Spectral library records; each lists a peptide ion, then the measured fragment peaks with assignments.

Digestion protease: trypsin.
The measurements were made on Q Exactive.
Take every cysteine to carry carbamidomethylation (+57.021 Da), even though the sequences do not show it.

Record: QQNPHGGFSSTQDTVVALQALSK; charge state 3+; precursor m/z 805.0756
129.102 100 <y1-H2O+>,
136.076 99,
120.081 78 <immonium F>,
147.113 51 <y1+>,
829.518 43 <y8+>,
130.086 35 <y1-NH3+>,
418.266 35 <y4+>,
234.145 33 <y2+>,
730.448 31 <y7+>,
1158.661 31,
657.371 29,
240.098 26 <b2-NH3+>,
313.187 26 <internal ALQ>,
235.144 25,
838.521 25,
354.140 23 <b3-NH3+>,
230.114 22,
283.140 21,
555.331 20,
175.119 20,
347.229 19 <y3+>,
129.066 19,
739.448 18,
239.114 18 <b2-H2O+>,
244.093 17,
363.130 17,
451.193 17 <b4-NH3+>,
659.412 17 <y6+>,
380.156 16,
327.128 16 <internal TQD-H2O>,
384.226 16 <internal ALQA>,
941.469 16,
242.150 16,
201.124 16 <y4-NH3++>,
155.082 15,
212.103 15,
322.188 15,
849.365 15 <b8-NH3+>,
171.113 14,
468.219 14 <b4+>,
199.181 14,
1116.546 13,
223.107 13,
171.077 13,
345.141 13 <internal TQD>,
173.129 13,
185.128 13,
1115.546 12,
258.145 12,
257.124 12 <b2+>,
842.401 12 <b16++>,
425.179 12 <b8-NH3++>,
226.082 12,
228.134 12,
227.176 11,
200.140 11,
928.591 11 <y9+>,
668.418 11,
247.144 10,
546.329 10 <y5+>,
1005.418 10,
1186.608 10,
328.112 10,
1055.565 10,
278.114 10,
172.108 10,
1153.668 10,
197.128 9,
710.315 9,
186.123 9,
219.150 9,
423.231 9,
183.113 9,
157.134 9,
702.294 9 <b7-NH3+>,
1054.562 9,
244.166 9,
936.387 9 <b9-NH3+>,
299.139 9,
1126.611 9,
200.103 9,
240.136 9,
266.112 9,
588.255 9 <b5-NH3+>,
209.105 9,
143.118 9,
226.119 9,
146.092 8,
553.244 8,
918.375 8,
353.151 8 <b3-H2O+>,
396.153 8,
216.135 8 <y2-H2O+>,
693.295 8,
807.444 8,
276.157 8,
213.088 8,
263.139 8,
880.492 8,
298.141 8
Match confidence: 0.99

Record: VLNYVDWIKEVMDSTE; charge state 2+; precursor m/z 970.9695
327.201 100 <b3+>,
185.164 97 <a2+>,
213.159 81 <b2+>,
129.102 74,
250.118 72,
249.107 64 <y2+>,
1473.792 63,
241.117 61,
302.113 50,
148.060 50 <y1+>,
136.075 44 <immonium Y>,
278.112 43,
228.133 41,
377.180 38 <internal NYV>,
462.269 34 <a4+>,
490.264 33 <b4+>,
401.181 33 <internal VDW>,
159.091 32 <immonium W>,
231.096 31 <y2-H2O+>,
771.401 27,
120.081 25,
672.326 24,
391.197 23 <internal LNY>,
890.476 23,
603.279 23,
938.409 22 <y8+>,
445.245 22,
415.195 21 <internal DWI>,
791.370 18,
1260.662 18 <b10+>,
247.074 17,
286.103 16,
189.087 16,
300.118 16,
492.204 16 <internal NYVD>,
227.102 15,
340.186 15,
357.213 15 <internal KEV>,
175.119 13,
130.050 13 <y1-H2O+>,
1003.538 13,
233.092 13,
654.322 12,
488.258 12,
161.092 12,
235.143 12,
514.264 12 <internal VDWI>,
240.133 12,
318.128 11 <y3-H2O+>,
544.314 11,
263.138 11,
378.163 11 <internal YVD>,
704.357 11 <b6+>,
229.118 10,
274.118 10,
873.424 10,
690.311 10,
557.306 10 <b9-H2O++>,
213.123 10,
272.175 10,
242.186 9,
228.170 9,
902.432 9,
360.155 9 <internal EVM>,
171.076 9,
316.095 9 <internal MDS-H2O>,
471.229 9,
716.366 9,
417.144 9,
473.239 9 <b4-NH3+>,
183.149 9,
300.170 9,
143.081 9,
1048.511 9,
256.129 8,
1134.615 8,
334.105 8 <internal MDS>,
213.087 8,
870.471 8,
1017.474 8,
201.123 8,
475.184 8 <internal EVMD>,
244.165 8,
678.287 8,
605.296 8,
336.139 8 <y3+>,
203.066 7,
1147.574 7,
130.065 7,
656.371 7,
753.388 7,
986.494 7 <b8-NH3+>,
258.144 7,
934.467 7,
476.249 7,
331.201 7,
774.348 7,
589.333 7 <b5+>,
773.358 7,
199.107 7
Match confidence: 0.99

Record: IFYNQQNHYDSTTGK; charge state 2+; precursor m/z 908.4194
233.165 100 <a2+>,
120.081 80 <immonium F>,
136.076 79 <immonium Y>,
261.159 73 <b2+>,
204.134 61 <y2+>,
129.102 51 <y1-H2O+>,
305.182 42 <y3+>,
493.261 36 <y5+>,
771.351 31 <y7+>,
147.113 27 <y1+>,
608.289 26 <y6+>,
283.144 22 <internal FY-CO>,
278.113 20 <internal YN>,
130.086 20 <y1-NH3+>,
1022.451 20 <y9+>,
186.124 16 <y2-H2O+>,
243.109 16 <internal NQ>,
1133.480 13 <y10-NH3+>,
406.226 13 <y4+>,
1392.606 12 <y12+>,
311.139 12 <internal FY>,
1261.546 11 <y11-NH3+>,
631.277 11 <y11-NH3++>,
622.270 11,
406.170 11 <internal YNQ>,
785.333 11,
778.342 9 <y13++>,
252.109 9 <internal NH>,
768.307 9,
900.360 9,
1150.516 8 <y10+>,
769.293 8,
641.232 8,
890.405 8 <b7-H2O+>,
233.092 8,
1555.673 8 <y13+>,
1005.423 8 <y9-NH3+>,
530.198 7 <internal NHYD>,
416.156 7 <internal HYD>,
424.223 7 <b3+>,
1375.576 7 <y12-NH3+>,
425.182 7 <internal FYN>,
371.166 7 <internal NQQ>,
1063.417 7,
415.173 7 <internal NHY>,
389.144 6,
757.333 6,
491.199 6,
696.807 6 <y12++>,
187.108 6 <y2-NH3+>,
679.786 6,
132.076 6,
226.082 6,
883.326 6,
301.128 6 <internal HY>,
1023.439 6,
851.879 6 <y14++>,
250.119 6 <internal YN-CO>,
261.086 6,
363.140 6,
287.171 6 <y3-H2O+>,
295.140 5,
538.265 5 <b4+>,
1132.489 5 <y10-H2O+>,
553.243 5 <internal FYNQ>,
398.148 5,
630.783 5 <y11-H2O++>,
1115.456 5,
354.140 5,
786.322 5,
1538.648 5 <y13-NH3+>,
1393.585 5 <b11-NH3+>,
1004.423 5,
463.203 5,
622.760 5,
679.289 5,
1358.554 4,
948.386 4,
688.294 4 <y12-NH3++>,
1045.481 4 <b8+>,
1323.574 4 <b10+>,
1260.548 4 <y11-H2O+>,
617.229 4,
666.320 4 <b5+>,
753.336 4 <y7-H2O+>,
586.223 4,
640.249 4,
1278.561 4 <y11+>,
644.774 4,
1001.479 4,
1243.524 4,
769.824 4 <y13-NH3++>,
970.365 4,
1017.490 4 <a8+>,
740.305 4,
671.277 4,
988.395 4,
442.205 4,
380.164 4,
987.385 4
Match confidence: 0.99

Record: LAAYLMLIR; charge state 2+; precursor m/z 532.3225
203.121 100,
185.128 80 <b2+>,
879.511 68 <y7+>,
157.134 67 <a2+>,
645.411 55 <y5+>,
136.076 50 <immonium Y>,
158.101 45,
175.119 41 <y1+>,
808.474 38 <y6+>,
231.116 38,
120.081 36,
950.548 35 <y8+>,
275.171 31,
207.113 26,
129.102 26,
348.191 23 <internal AYL>,
245.132 19,
185.164 18,
256.165 18 <b3+>,
606.328 18,
235.107 18,
271.176 16 <y2-NH3+>,
147.113 16,
204.136 16,
199.180 15,
332.164 15,
314.208 14,
227.175 14,
401.288 13 <y3+>,
277.154 13,
388.255 13,
217.136 13,
314.153 11,
219.080 11,
249.160 11,
358.216 10 <internal LML>,
288.203 9 <y2+>,
306.144 9 <internal AAY>,
719.412 9,
201.123 9,
130.086 9,
832.496 9,
384.262 9 <y3-NH3+>,
244.166 8,
296.197 8,
445.249 7,
408.194 7 <internal YLM>,
479.231 7 <internal AYLM>,
515.301 6 <y4-NH3+>,
213.159 6,
294.181 6,
173.128 5,
417.253 5,
427.238 5,
391.239 5,
143.081 5,
403.196 5,
211.144 5,
229.117 5,
519.296 5,
419.231 4 <b4+>,
344.199 4,
445.192 4,
191.084 4,
369.250 4,
155.118 4,
128.107 4,
385.188 4,
592.315 4,
187.144 3,
156.113 3,
303.170 3,
427.182 3,
186.124 3,
146.117 3,
298.211 3,
233.164 3,
187.108 3,
644.370 3,
169.133 3,
550.269 3,
215.138 3,
498.274 3,
374.207 3,
521.272 3,
228.134 3,
564.324 3,
399.243 2,
628.390 2 <y5-NH3+>,
143.118 2,
183.113 2,
226.154 2,
197.092 2,
316.169 2,
312.155 2,
426.198 2,
251.176 2,
508.314 2,
851.455 2,
363.174 2
Match confidence: 0.99